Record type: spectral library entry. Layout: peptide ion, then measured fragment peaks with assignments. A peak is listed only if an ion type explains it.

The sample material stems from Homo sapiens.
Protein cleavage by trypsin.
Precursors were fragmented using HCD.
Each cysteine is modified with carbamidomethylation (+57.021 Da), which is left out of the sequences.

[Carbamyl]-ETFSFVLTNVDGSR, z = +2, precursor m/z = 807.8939
120.081 276 Imm-F
145.061 130 a1
173.056 519 b1
175.119 228 y1
207.112 58 int FS-CO
221.128 188 int TF-CO
235.108 187 int FS
244.140 173 y2-H2O
249.123 126 int TF
256.093 588 b2-H2O
274.103 688 b2
318.144 340 int TFS-H2O
319.172 999 y3
334.175 80 int SFV
336.155 131 int TFS
403.161 349 b3-H2O
417.172 68 y4-NH3
421.172 210 b3
434.198 182 y4
490.193 631 b4-H2O
508.203 172 b4
533.268 63 y5
630.282 58 y6-NH3
637.262 229 b5-H2O
647.310 242 y6
730.345 89 y7-H2O
748.358 731 y7
843.433 121 y8-H2O
861.441 879 y8
942.499 100 y9-H2O
960.510 715 y9
1089.566 60 y10-H2O
1107.578 326 y10
1176.604 77 y11-H2O
1194.610 423 y11
1341.670 75 y12
1342.675 94 y12 M+1
Estimated confidence: 99%

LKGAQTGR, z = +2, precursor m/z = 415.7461
112.087 15 Imm-R-NH3
129.066 12 int GA
158.092 33 y1-NH3
175.119 157 y1
215.114 10 y2-NH3
225.159 17 b2-NH3
232.141 19 y2
242.186 25 b2
257.125 17 int GAQ
286.151 29 y6-H2O²⁺
316.161 35 y3-NH3
333.188 39 y3
350.690 64 y7-NH3²⁺
358.172 16 int GAQT
359.203 183 y7²⁺
444.219 17 y4-NH3
461.246 47 y4
532.283 71 y5
571.294 15 y6-H2O
572.278 34 y6-NH3
589.305 999 y6
717.400 87 y7
Estimated confidence: 99%